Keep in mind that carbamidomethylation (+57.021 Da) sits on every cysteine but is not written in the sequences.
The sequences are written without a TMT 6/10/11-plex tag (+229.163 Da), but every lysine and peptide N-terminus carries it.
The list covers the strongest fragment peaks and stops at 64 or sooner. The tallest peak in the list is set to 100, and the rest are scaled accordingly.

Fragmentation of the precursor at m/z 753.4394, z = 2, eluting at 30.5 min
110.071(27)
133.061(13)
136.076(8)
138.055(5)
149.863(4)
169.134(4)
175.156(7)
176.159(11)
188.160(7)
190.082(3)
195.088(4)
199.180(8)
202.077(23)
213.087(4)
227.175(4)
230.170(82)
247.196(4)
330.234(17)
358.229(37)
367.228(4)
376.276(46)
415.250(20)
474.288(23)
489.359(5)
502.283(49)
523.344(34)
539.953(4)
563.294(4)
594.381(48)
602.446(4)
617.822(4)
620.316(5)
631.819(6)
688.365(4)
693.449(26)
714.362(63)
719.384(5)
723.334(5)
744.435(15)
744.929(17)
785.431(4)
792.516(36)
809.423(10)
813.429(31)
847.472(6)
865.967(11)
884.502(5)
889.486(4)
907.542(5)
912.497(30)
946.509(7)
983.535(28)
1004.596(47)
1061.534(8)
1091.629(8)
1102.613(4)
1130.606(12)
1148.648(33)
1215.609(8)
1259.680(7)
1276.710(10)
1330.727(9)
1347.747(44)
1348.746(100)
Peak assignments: {"376.276": "y1 +K", "523.344": "y2 +F", "594.381": "y3 +A", "693.449": "y4 +V", "792.516": "y5 +V", "907.542": "y6 +D", "1004.596": "y7 +P", "1091.629": "y8 +S", "1148.648": "y9 +G", "358.229": "b1 +Q", "415.250": "b2 +G", "502.283": "b3 +S", "714.362": "b5 +PD", "813.429": "b6 +V", "912.497": "b7 +V", "983.535": "b8 +A", "1130.606": "b9 +F", "330.234": "a1", "474.288": "a3", "785.431": "a6", "884.502": "a7", "1102.613": "a9", "744.435": "precursor-H2O²⁺", "744.929": "precursor-NH3²⁺", "213.087": "int. PD", "230.170": "cleaved tag"}
Top candidate: QGSPDVVAFK
Est. probability: 0.99
Lower-ranked matches: none
PTMs: only the fixed ones
Chemical formula: C63[13C]8H114N14[15N]2O19
Calculated monoisotopic mass: 1504.8655 Da
Share of listed intensity explained: 64%
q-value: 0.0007
Observed mass: 1504.864 Da

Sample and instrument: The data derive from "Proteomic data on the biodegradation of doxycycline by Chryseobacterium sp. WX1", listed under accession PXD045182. This one is from Chryseobacterium sp. P567. Sample details: strain: WX1; material: cells; time: 24 h; medium: doxycycline degradation medium. The peptides result from digestion with trypsin. The fragmentation method was HCD, and the measurements were made on Orbitrap Exploris 480.